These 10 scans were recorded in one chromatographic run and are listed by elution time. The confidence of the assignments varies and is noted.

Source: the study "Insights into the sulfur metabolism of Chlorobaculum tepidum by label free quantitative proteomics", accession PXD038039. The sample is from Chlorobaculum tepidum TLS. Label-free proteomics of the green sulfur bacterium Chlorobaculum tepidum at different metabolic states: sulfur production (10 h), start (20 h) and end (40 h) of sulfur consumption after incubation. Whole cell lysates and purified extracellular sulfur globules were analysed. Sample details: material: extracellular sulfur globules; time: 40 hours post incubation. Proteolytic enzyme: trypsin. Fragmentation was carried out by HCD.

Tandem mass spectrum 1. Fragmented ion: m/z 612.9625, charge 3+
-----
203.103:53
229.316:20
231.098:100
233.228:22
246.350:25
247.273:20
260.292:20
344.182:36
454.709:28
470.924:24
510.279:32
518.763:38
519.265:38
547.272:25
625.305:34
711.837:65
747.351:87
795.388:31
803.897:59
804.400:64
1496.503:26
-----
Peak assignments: none made
Best candidate: not identified

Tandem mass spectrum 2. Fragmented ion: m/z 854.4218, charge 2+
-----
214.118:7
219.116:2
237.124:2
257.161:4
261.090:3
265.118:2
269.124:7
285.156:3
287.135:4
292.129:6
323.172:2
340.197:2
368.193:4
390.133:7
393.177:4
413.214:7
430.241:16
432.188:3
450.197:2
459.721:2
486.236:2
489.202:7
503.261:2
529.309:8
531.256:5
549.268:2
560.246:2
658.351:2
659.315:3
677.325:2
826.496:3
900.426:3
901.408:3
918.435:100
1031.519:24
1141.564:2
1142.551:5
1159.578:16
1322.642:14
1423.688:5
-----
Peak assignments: [(430.241, "y4"), (529.309, "y5"), (658.351, "y6"), (918.435, "y8"), (459.721, "y8++"), (1031.519, "y9"), (1159.578, "y10"), (1322.642, "y11"), (1423.688, "y12"), (214.118, "b3"), (285.156, "b4"), (549.268, "b6"), (677.325, "b7"), (413.214, "y4-NH3"), (900.426, "y8-H2O"), (901.408, "y8-NH3"), (1141.564, "y10-H2O"), (1142.551, "y10-NH3"), (368.193, "b5-H2O"), (531.256, "b6-H2O"), (659.315, "b7-H2O"), (257.161, "a4"), (237.124, "TY-CO internal"), (261.090, "PM(diox) internal"), (265.118, "TY internal"), (287.135, "GGAT internal"), (292.129, "YQ internal"), (390.133, "PM(diox)E internal"), (393.177, "TYQ internal"), (489.202, "PM(diox)EV internal")]
Best candidate: VGGATYQIPM(diox)EVPASR, probability 85% / none of these, probability 15%
Calculated mass: 1706.8298 Da
Mass error: -0.4 ppm
Protein match: Small ribosomal subunit protein uS7 (rpsG, P59060)
Residues the ladder does not order: V1-G3, P9-M10, P13-R16

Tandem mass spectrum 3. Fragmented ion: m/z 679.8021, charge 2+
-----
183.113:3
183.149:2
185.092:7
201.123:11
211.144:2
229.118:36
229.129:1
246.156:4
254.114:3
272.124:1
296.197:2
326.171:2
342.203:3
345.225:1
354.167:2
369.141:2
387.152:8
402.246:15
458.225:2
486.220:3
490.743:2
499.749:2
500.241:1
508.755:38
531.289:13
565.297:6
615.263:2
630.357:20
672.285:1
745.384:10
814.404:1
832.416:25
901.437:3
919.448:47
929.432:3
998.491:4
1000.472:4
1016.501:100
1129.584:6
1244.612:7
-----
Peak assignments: [(1000.472, "y9")]
Best candidate: GWDPADEVNAER, probability 50% / none of these, probability 50%

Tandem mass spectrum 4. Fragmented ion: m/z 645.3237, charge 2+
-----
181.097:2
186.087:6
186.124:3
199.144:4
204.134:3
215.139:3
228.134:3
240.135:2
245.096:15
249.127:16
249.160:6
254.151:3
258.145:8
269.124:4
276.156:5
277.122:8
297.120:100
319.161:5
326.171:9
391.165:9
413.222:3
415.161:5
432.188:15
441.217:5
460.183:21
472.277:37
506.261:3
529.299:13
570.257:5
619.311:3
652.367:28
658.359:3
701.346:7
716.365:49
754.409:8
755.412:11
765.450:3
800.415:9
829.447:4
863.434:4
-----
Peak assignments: [(204.134, "y2"), (319.161, "y3"), (529.299, "y5"), (701.346, "y7"), (800.415, "y8"), (277.122, "b2"), (391.165, "b3"), (186.124, "y2-H2O"), (249.127, "a2")]
Best candidate: M(diox)LNVVGDPIDGK, probability 90%
Calculated mass: 1288.6333 Da
Mass error: -0.4 ppm
Protein match: ATP synthase subunit beta 2 (atpD2, Q8KAC9)
Residues the ladder does not order: M1-L2, G6-D7, P8-I9, G11-K12

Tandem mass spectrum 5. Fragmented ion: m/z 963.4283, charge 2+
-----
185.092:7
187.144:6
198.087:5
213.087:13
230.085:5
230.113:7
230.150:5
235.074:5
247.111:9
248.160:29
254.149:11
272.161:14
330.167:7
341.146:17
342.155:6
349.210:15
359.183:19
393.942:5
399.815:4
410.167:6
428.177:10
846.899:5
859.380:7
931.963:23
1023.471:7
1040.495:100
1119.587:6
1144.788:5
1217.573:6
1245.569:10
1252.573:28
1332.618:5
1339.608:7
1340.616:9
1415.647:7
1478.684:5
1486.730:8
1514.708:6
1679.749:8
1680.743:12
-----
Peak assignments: [(1040.495, "y7"), (1252.573, "y9"), (1339.608, "y10"), (1679.749, "y13"), (247.111, "b2"), (359.183, "y2-H2O"), (1023.471, "y7-NH3"), (341.146, "PDQ internal"), (428.177, "PDQS internal"), (1340.616, "y10 isotope"), (1680.743, "y13 isotope")]
Best candidate: VM(ox)PDQSPDPYFQQW(ox)R, probability 35% / VM(ox)PDQSPDP(ox)YFQQWR, probability 5% / none of these, probability 60%

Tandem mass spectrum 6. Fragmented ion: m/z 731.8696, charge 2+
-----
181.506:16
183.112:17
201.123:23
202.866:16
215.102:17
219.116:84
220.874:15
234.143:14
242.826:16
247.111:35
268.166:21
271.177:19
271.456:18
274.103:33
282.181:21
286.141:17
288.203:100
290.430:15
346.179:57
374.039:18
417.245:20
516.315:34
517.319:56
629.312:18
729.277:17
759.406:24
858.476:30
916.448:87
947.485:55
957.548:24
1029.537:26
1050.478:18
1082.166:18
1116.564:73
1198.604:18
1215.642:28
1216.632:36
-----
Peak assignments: [(916.448, "y9"), (1029.537, "y10"), (1116.564, "y11"), (1215.642, "y12"), (247.111, "b2"), (346.179, "b3"), (1198.604, "y12-NH3"), (183.112, "b2-CH4SO"), (282.181, "b3-CH4SO"), (219.116, "a2")]
Best candidate: M(ox)VVSLGGGVLENDR selected as M+1, probability 45% / none of these, probability 55%

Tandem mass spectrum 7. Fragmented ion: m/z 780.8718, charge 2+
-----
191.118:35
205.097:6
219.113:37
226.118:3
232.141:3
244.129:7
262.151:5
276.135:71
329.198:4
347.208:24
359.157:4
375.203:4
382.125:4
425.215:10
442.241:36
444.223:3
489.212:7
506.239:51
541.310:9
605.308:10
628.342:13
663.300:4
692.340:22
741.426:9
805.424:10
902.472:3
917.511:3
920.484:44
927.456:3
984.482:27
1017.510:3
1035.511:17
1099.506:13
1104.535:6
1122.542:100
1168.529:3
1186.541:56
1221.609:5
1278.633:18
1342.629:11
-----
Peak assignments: [(262.151, "y2"), (984.482, "y8"), (1099.506, "y9"), (1186.541, "y10"), (1342.629, "y12"), (219.113, "b2"), (276.135, "b3"), (375.203, "b4"), (1168.529, "y10-H2O"), (663.300, "y12-NH3++"), (444.223, "b5-H2O"), (191.118, "a2"), (347.208, "a4"), (226.118, "GVS-H2O internal"), (244.129, "GVS internal"), (359.157, "GVSD internal")]
Best candidate: AFGVSDYLSVPM(diox)SR, probability 35% / none of these, probability 65%

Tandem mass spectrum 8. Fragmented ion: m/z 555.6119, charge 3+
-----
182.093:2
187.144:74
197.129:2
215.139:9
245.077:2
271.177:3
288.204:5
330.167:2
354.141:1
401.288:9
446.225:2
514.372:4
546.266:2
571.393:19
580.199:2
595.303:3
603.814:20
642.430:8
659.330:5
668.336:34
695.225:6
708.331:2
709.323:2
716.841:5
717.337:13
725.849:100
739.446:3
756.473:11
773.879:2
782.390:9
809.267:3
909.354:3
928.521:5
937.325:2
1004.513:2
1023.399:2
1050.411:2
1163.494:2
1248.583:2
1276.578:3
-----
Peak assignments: [(288.204, "y2"), (401.288, "y3"), (514.372, "y4"), (571.393, "y5"), (642.430, "y6"), (756.473, "y7"), (603.814, "y12++"), (668.336, "y13++"), (725.849, "y14++"), (782.390, "y15++"), (215.139, "b2"), (330.167, "b3"), (909.354, "b9"), (1023.399, "b10"), (271.177, "y2-NH3"), (739.446, "y7-NH3"), (1004.513, "y10-NH3"), (595.303, "y12-NH3++"), (659.330, "y13-H2O++"), (716.841, "y14-H2O++"), (717.337, "y14-NH3++"), (773.879, "y15-NH3++"), (197.129, "b2-H2O"), (187.144, "a2"), (245.077, "DE internal")]
Best candidate: TLDEGQAGDNAGLLLR with a sodium ion in place of a proton (+21.982 Da); the site is not settled, probability 90%
Protein match: Elongation factor Tu (tuf, Q8KAH0)

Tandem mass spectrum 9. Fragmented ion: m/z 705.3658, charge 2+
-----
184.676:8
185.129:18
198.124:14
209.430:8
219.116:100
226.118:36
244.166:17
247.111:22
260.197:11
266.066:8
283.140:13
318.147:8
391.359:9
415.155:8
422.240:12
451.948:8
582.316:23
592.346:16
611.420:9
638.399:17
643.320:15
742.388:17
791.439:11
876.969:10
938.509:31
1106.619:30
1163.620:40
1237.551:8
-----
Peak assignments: [(422.240, "y4"), (592.346, "y6"), (791.439, "y8"), (938.509, "y9"), (1163.620, "y11"), (582.316, "y11++"), (247.111, "b2"), (219.116, "a2"), (198.124, "PQ-CO internal"), (226.118, "PQ internal"), (643.320, "PQFAQA internal")]
Best candidate: M(ox)VPQFAQAVFAGK, probability 90%
Calculated mass: 1408.7173 Da
Mass error: -0.2 ppm
Protein match: Peptidyl-prolyl cis-trans isomerase, PpiC-type (CT0203, Q8KFW7)
Residues the ladder does not order: M1-V2, P3-Q4, A6-Q7, A8-V9, F10-K13

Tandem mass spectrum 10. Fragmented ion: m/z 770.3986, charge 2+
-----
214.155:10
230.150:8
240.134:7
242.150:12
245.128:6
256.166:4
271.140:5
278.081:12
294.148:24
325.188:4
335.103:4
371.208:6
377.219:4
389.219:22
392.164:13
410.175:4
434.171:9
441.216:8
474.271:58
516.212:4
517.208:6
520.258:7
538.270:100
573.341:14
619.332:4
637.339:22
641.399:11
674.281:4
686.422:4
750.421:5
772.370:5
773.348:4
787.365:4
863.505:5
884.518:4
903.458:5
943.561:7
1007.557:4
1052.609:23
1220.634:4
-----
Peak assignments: [(294.148, "y2"), (441.216, "y3"), (538.270, "y4"), (637.339, "y5"), (750.421, "y6"), (863.505, "y7"), (1007.557, "y9"), (256.166, "b3"), (903.458, "b9"), (230.150, "y2-CH4SO"), (377.219, "y3-CH4SO"), (474.271, "y4-CH4SO"), (520.258, "y4-H2O"), (573.341, "y5-CH4SO"), (686.422, "y6-CH4SO"), (943.561, "y9-CH4SO"), (1220.634, "y11-CH4SO"), (516.212, "b5-NH3"), (772.370, "b8-H2O"), (773.348, "b8-NH3"), (245.128, "PF internal"), (271.140, "GVN internal"), (278.081, "NM(diox) internal"), (335.103, "NM(diox)G internal"), (392.164, "PFM(ox) internal"), (434.171, "GVNM(diox) internal")]
Best candidate: VGVNM(diox)GSLIVPFM(ox)K, probability 90%
Calculated mass: 1538.7837 Da
Mass error: -0.7 ppm
Protein match: Sulfite reductase, dissimilatory-type, alpha subunit (dsrA-1, Q8K5E9)
Residues the ladder does not order: V1-V3, N4-M5, G6-S7, M13-K14